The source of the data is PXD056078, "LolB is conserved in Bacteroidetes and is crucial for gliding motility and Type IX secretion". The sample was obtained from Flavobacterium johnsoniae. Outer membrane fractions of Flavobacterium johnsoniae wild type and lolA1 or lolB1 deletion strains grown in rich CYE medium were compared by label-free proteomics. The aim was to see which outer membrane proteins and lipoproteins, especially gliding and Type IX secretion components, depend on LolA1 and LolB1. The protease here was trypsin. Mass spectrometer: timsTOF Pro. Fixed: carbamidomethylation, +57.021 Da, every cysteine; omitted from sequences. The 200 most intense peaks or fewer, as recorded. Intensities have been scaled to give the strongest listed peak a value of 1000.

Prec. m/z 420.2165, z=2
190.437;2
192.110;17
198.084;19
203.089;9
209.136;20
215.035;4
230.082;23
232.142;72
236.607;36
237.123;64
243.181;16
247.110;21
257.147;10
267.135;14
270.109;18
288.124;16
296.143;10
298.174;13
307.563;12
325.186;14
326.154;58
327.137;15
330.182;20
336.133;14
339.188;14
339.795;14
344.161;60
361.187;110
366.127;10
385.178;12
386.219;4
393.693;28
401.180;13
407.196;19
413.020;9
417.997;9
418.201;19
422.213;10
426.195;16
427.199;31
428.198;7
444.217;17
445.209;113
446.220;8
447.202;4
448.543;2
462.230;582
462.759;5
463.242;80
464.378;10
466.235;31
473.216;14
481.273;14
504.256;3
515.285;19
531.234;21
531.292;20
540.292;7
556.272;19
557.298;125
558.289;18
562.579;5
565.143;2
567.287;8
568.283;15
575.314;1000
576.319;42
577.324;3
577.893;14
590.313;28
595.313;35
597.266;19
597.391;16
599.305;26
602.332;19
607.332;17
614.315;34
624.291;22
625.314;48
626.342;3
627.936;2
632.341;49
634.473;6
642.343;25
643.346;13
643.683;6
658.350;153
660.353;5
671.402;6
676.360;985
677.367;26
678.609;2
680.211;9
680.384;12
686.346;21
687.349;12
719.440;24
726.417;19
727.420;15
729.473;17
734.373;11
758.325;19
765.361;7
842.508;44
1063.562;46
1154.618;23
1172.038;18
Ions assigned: 232.14 (y2+ +GR); 361.19 (y3+ +E); 462.23 (y4+ +T); 575.31 (y5+ +L); 676.36 (y6+ +T); 344.16 (y3-NH3+); 444.22 (y4-H2O+); 445.21 (y4-NH3+); 557.30 (y5-H2O+); 558.29 (y5-NH3+); 658.35 (y6-H2O+); 247.11 (b2-H2O+); 237.12 (a2+); 576.32 (y5+ M+1); 577.32 (y5+ M+2); 677.37 (y6+ M+1)
Leading candidate: YTLTEGR - almost certain
Formula: C36H58N10O13 | Calculated monoisotopic mass: 838.4185 Da | Precursor error: -0.0 ppm | Intensity explained: 69% | Backbone bonds with an ion: 5 of 6 | Protein's organism: Flavobacterium johnsoniae | Precursor neutral mass: 838.418 Da | Residues whose order the peaks leave open: G6-R7